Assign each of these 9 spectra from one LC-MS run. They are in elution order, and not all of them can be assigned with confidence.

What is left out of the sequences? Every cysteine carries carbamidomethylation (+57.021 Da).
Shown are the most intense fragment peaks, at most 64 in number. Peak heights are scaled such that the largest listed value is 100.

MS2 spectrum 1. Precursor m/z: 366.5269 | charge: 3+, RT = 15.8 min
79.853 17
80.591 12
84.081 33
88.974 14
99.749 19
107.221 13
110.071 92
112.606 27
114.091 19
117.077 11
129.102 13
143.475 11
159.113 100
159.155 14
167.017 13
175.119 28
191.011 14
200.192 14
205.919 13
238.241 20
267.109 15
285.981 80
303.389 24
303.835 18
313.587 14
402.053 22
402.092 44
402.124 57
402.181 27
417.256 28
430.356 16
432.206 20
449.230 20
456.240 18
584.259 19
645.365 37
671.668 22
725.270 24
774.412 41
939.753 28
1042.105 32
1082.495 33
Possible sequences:
#1 SVHEIDKNR, fairly confident, 85%
PTMs: none
Share of listed intensity explained: 33%
Assigned peaks:
79.853 17 none
80.591 12 none
84.081 33 imm(K-NH3)
88.974 14 none
99.749 19 none
107.221 13 none
110.071 92 imm(H)
112.606 27 none
114.091 19 none
117.077 11 none
129.102 13 none
143.475 11 none
159.113 100 a2
159.155 14 none
167.017 13 none
175.119 28 y1
191.011 14 none
200.192 14 none
205.919 13 none
238.241 20 none
267.109 15 none
285.981 80 none
303.389 24 none
303.835 18 none
313.587 14 none
402.053 22 none
402.092 44 none
402.124 57 none
402.181 27 none
417.256 28 y3
430.356 16 none
432.206 20 none
449.230 20 none
456.240 18 y7++
584.259 19 none
645.365 37 y5
671.668 22 none
725.270 24 none
774.412 41 y6
939.753 28 none
1042.105 32 none
1082.495 33 none

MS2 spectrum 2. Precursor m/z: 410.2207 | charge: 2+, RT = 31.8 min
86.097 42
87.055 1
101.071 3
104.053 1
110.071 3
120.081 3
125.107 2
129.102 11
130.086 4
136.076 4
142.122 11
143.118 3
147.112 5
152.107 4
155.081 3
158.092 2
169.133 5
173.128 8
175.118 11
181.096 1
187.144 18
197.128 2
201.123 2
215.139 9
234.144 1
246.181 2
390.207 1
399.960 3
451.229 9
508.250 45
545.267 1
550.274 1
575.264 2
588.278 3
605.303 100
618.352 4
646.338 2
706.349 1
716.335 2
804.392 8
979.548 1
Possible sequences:
#1 LTPGFER, fairly confident, 90%
PTMs: none
Share of listed intensity explained: 72%
Source protein: DUF5736 domain-containing protein (A0A3Q0KQF3)
Organism: Schistosoma mansoni
Assigned peaks:
86.097 42 imm(L/I)
87.055 1 none
101.071 3 none
104.053 1 none
110.071 3 none
120.081 3 imm(F)
125.107 2 none
129.102 11 none
130.086 4 none
136.076 4 none
142.122 11 none
143.118 3 none
147.112 5 none
152.107 4 none
155.081 3 int. PG
158.092 2 y1-NH3
169.133 5 none
173.128 8 none
175.118 11 y1
181.096 1 none
187.144 18 a2
197.128 2 b2-H2O
201.123 2 none
215.139 9 b2
234.144 1 none
246.181 2 none
390.207 1 none
399.960 3 none
451.229 9 y3
508.250 45 y4
545.267 1 none
550.274 1 none
575.264 2 none
588.278 3 y5-NH3
605.303 100 y5
618.352 4 none
646.338 2 none
706.349 1 y6
716.335 2 none
804.392 8 none
979.548 1 none

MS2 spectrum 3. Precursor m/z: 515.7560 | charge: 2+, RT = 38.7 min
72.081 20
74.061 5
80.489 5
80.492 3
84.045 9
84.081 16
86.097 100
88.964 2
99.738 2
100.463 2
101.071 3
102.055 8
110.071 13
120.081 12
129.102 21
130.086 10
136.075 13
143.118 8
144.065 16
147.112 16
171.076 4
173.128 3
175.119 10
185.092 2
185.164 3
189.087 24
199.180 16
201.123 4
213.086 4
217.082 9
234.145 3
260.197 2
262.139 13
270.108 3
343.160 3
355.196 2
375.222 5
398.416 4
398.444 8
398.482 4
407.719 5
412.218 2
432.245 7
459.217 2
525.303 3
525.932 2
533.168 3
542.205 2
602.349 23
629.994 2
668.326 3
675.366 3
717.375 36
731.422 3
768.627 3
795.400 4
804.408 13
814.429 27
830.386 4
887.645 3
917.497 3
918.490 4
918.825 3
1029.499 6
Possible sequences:
#1 TSTSYKTDK, leaning, 65%
Assigned peaks:
72.081 20 none
74.061 5 a1
80.489 5 none
80.492 3 none
84.045 9 none
84.081 16 imm(K-NH3)
86.097 100 none
88.964 2 none
99.738 2 none
100.463 2 none
101.071 3 none
102.055 8 none
110.071 13 none
120.081 12 none
129.102 21 y1-H2O
130.086 10 y1-NH3
136.075 13 imm(Y)
143.118 8 none
144.065 16 none
147.112 16 y1
171.076 4 b2-H2O
173.128 3 none
175.119 10 none
185.092 2 none
185.164 3 none
189.087 24 b2
199.180 16 none
201.123 4 none
213.086 4 none
217.082 9 none
234.145 3 none
260.197 2 none
262.139 13 y2
270.108 3 none
343.160 3 none
355.196 2 none
375.222 5 none
398.416 4 none
398.444 8 none
398.482 4 none
407.719 5 none
412.218 2 none
432.245 7 none
459.217 2 none
525.303 3 none
525.932 2 none
533.168 3 none
542.205 2 none
602.349 23 none
629.994 2 none
668.326 3 b6
675.366 3 none
717.375 36 none
731.422 3 none
768.627 3 none
795.400 4 none
804.408 13 none
814.429 27 none
830.386 4 none
887.645 3 none
917.497 3 none
918.490 4 none
918.825 3 none
1029.499 6 none
Probable co-eluting peptide: ILEATQLDK/2 at m/z 515.79, with 375.222 y3, 675.366 y6, 804.408 y7, 917.497 y8

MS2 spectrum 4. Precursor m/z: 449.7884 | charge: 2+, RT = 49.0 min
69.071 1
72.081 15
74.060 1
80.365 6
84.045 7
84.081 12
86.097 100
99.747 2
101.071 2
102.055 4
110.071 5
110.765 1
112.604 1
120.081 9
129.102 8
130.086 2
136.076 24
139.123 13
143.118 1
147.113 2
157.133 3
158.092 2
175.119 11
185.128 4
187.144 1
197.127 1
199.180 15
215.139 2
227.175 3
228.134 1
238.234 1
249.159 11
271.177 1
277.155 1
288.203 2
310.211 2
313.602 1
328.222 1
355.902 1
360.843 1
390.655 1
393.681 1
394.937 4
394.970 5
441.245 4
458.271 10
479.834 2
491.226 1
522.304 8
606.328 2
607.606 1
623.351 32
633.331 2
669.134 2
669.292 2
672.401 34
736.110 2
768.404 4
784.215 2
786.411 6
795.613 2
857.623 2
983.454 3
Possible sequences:
#1 LITLPSVR, doubtful, 35%
Assigned peaks:
69.071 1 none
72.081 15 imm(V)
74.060 1 imm(T)
80.365 6 none
84.045 7 none
84.081 12 none
86.097 100 imm(L/I)
99.747 2 none
101.071 2 none
102.055 4 none
110.071 5 none
110.765 1 none
112.604 1 none
120.081 9 none
129.102 8 none
130.086 2 none
136.076 24 none
139.123 13 none
143.118 1 none
147.113 2 none
157.133 3 none
158.092 2 y1-NH3
175.119 11 y1
185.128 4 none
187.144 1 int. IT-CO
197.127 1 int. IT-H2O
199.180 15 a2
215.139 2 int. IT
227.175 3 b2
228.134 1 none
238.234 1 none
249.159 11 none
271.177 1 none
277.155 1 none
288.203 2 none
310.211 2 b3-H2O
313.602 1 none
328.222 1 b3
355.902 1 none
360.843 1 none
390.655 1 none
393.681 1 none
394.937 4 none
394.970 5 none
441.245 4 y4-NH3
458.271 10 y4
479.834 2 none
491.226 1 none
522.304 8 none
606.328 2 none
607.606 1 none
623.351 32 none
633.331 2 none
669.134 2 none
669.292 2 none
672.401 34 y6
736.110 2 none
768.404 4 none
784.215 2 none
786.411 6 none
795.613 2 none
857.623 2 none
983.454 3 none

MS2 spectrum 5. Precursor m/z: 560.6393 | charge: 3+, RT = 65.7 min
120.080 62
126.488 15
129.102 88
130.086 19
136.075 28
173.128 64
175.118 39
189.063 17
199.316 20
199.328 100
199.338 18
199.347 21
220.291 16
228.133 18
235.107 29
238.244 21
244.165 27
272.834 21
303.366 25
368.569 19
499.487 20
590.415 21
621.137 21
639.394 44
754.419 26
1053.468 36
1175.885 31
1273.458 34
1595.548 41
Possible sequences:
#1 LNTVQQELDTLIHR, fairly confident, 85%
PTMs: none
Share of listed intensity explained: 14%
Source protein: Paramyosin (A0A3Q0KEE5)
Organism: Schistosoma mansoni
Assigned peaks:
120.080 62 none
126.488 15 none
129.102 88 none
130.086 19 none
136.075 28 none
173.128 64 none
175.118 39 y1
189.063 17 none
199.316 20 none
199.328 100 none
199.338 18 none
199.347 21 none
220.291 16 none
228.133 18 b2
235.107 29 none
238.244 21 none
244.165 27 none
272.834 21 none
303.366 25 none
368.569 19 none
499.487 20 none
590.415 21 none
621.137 21 none
639.394 44 y5
754.419 26 y6
1053.468 36 none
1175.885 31 none
1273.458 34 none
1595.548 41 none

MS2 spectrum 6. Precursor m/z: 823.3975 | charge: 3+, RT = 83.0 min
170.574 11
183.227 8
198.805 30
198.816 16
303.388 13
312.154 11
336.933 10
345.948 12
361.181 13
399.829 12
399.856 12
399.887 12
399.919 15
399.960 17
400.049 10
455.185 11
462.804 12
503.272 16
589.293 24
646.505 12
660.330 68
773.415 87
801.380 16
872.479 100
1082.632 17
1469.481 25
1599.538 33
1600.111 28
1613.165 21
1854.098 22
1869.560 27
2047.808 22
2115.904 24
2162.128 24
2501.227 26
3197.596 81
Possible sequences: no peptide assigned

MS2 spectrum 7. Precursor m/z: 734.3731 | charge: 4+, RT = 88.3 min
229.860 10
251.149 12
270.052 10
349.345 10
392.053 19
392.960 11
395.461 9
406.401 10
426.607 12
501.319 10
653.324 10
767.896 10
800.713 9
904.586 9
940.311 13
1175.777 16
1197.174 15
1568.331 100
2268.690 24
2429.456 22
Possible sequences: no reliable match

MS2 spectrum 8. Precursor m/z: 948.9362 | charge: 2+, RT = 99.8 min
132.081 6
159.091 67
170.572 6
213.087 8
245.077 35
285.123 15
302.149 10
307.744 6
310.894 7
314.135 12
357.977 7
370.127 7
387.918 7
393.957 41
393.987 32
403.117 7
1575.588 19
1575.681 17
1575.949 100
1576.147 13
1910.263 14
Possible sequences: no peptide assigned

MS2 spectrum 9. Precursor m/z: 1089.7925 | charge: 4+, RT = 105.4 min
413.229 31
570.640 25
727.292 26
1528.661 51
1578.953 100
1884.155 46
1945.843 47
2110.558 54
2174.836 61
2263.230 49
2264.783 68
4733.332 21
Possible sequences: no confident match

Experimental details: Derived from Schistosoma mansoni. Recorded for this sample: material: esophageal fragment of adult worm; time: adult, 45 days after mouse infection. Proteins were proteolysed with trypsin. Mass spectrometer used: Q Exactive HF.